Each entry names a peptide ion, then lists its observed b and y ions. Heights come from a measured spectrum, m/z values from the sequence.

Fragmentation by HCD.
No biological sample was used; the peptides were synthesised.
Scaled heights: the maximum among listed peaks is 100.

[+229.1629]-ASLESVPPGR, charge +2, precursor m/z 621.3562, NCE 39
175.119 65 y1
232.140 4 y2
301.207 42 b1
329.193 14 y3
388.239 32 b2
426.246 100 y4
501.323 19 b3
525.314 11 y5
612.346 65 y6
630.366 49 b4
717.398 88 b5
741.389 14 y7
816.466 48 b6
854.473 11 y8
913.519 1 b7
941.505 24 y9

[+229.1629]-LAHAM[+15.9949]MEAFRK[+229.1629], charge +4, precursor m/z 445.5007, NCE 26
276.179 100 b3^2+
311.697 42 b4^2+
343.254 7 b1
375.745 28 y4^2+
376.276 14 y1
385.215 21 b5^2+
386.538 2 y7^3+
410.217 16 y8^3+
414.291 67 b2
440.266 21 y5^2+
450.735 7 b6^2+
455.904 9 y9^3+
468.576 5 b10^3+
505.786 65 y6^2+
515.257 14 b7^2+
550.775 16 b8^2+
551.350 33 b3
579.304 56 y7^2+
614.823 65 y8^2+

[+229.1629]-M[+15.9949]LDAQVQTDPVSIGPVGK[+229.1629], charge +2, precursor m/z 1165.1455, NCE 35
376.276 16 y1
377.206 9 b1
433.297 43 y2
490.290 2 b2
532.366 2 y3
605.317 16 b3
629.418 39 y4
676.354 6 b4
686.440 100 y5
799.524 20 y6
804.412 16 b5
886.556 37 y7
903.481 10 b6
985.624 4 y8
1031.539 5 b7
1082.677 76 y9
1132.587 3 b8
1197.704 8 y10
1247.614 14 b9
1298.752 8 y11
1426.810 7 y12
1443.735 2 b11
1525.879 5 y13
1530.767 1 b12
1653.937 1 y14
1724.974 4 y15

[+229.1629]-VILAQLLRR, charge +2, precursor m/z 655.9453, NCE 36
175.119 100 y1
329.239 30 b1
331.220 2 y2
442.323 21 b2
555.407 18 b3
568.889 23 b8^2+
626.444 39 b4
754.502 28 b5
756.484 8 y6
867.586 26 b6
869.568 12 y7
980.671 21 b7
982.652 24 y8
1136.772 63 b8

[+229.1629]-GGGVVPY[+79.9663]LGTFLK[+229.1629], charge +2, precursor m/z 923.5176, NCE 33
287.192 4 b1
344.213 4 b2
376.276 27 y1
401.235 8 b3
489.360 12 y2
500.303 52 b4
599.371 100 b5
624.336 3 y8^2+
636.428 7 y3
737.476 3 y4
794.497 8 y5
907.581 4 y6
939.454 2 b7
1052.538 2 b8
1109.559 1 b9
1247.664 38 y8
1346.732 7 y9
1357.675 1 b11
1470.760 3 b12

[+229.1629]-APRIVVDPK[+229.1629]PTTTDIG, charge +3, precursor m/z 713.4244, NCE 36
189.123 3 y2
277.684 6 b3^2+
301.207 6 b1
383.760 2 b5^2+
433.295 3 b6^2+
490.808 100 b7^2+
539.335 1 b8^2+
704.346 3 y7
717.964 5 b9^2+
975.575 2 b14^2+
980.609 12 b7
1158.657 8 y9

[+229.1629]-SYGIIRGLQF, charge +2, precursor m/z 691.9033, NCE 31
166.086 24 y1
294.145 18 y2
317.202 29 b1
452.274 12 y8^2+
460.282 41 b6^2+
488.793 18 b7^2+
537.287 18 b3
545.335 18 b8^2+
609.364 100 b9^2+
650.371 53 b4
763.455 35 b5
903.541 47 y8
1066.604 41 y9
1089.662 12 b8

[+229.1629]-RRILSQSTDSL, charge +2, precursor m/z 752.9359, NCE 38
132.102 1 y1
219.134 3 y2
386.271 2 b1
492.319 2 b6^2+
535.835 2 b7^2+
542.372 2 b2
586.359 3 b8^2+
643.873 100 b9^2+
687.389 10 b10^2+
1119.600 2 y10

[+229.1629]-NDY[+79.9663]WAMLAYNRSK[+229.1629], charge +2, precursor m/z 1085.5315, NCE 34
344.213 29 b1
376.276 25 y1
459.240 100 b2
463.308 25 y2
619.409 13 y3
641.861 4 y9^2+
702.270 22 b3
733.452 22 y4
734.900 3 y10^2+
854.381 10 b11^2+
856.415 47 y11^2+
888.349 24 b4
896.515 31 y5
897.897 7 b12^2+
913.929 8 y12^2+
959.386 20 b5
967.552 45 y6
1080.636 23 y7
1090.427 25 b6
1203.511 18 b7
1211.677 19 y8
1274.548 12 b8
1282.714 19 y9
1468.793 10 y10

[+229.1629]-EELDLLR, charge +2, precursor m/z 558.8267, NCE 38
175.119 100 y1
288.203 6 y2
359.213 13 b1
401.287 68 y3
488.255 14 b2
516.314 2 y4
601.339 5 b3
629.398 5 y5
716.366 54 b4
758.441 4 y6
829.450 16 b5
942.535 5 b6

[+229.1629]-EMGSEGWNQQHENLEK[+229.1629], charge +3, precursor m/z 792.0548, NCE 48
359.213 100 b1
376.276 70 y1
490.253 37 b2
505.318 37 y2
547.275 45 b3
618.402 16 y3
634.307 45 b4
732.445 18 y4
763.349 48 b5
820.371 73 b6
861.488 12 y5
998.547 4 y6
1006.450 8 b7
1120.493 8 b8
1248.552 3 b9

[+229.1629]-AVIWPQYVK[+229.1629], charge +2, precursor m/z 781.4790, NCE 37
301.207 52 b1
376.276 42 y1
400.276 96 b2
432.263 3 y5^2+
475.344 22 y2
513.360 100 b3
525.303 2 y6^2+
638.407 23 y3
699.439 40 b4
766.466 8 y4
796.492 1 b5
863.519 91 y5
924.550 6 b6
1049.598 24 y6
1087.614 3 b7
1162.682 7 y7
1186.682 2 b8
1261.751 4 y8

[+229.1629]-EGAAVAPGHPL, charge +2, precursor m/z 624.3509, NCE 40
229.155 78 y2
359.213 11 b1
366.214 2 y3
416.234 7 b2
487.271 35 b3
510.277 2 b9^2+
520.288 5 y5
558.308 100 b4
657.377 100 b5
728.414 84 b6
825.467 5 b7
882.488 30 b8
1019.547 1 b9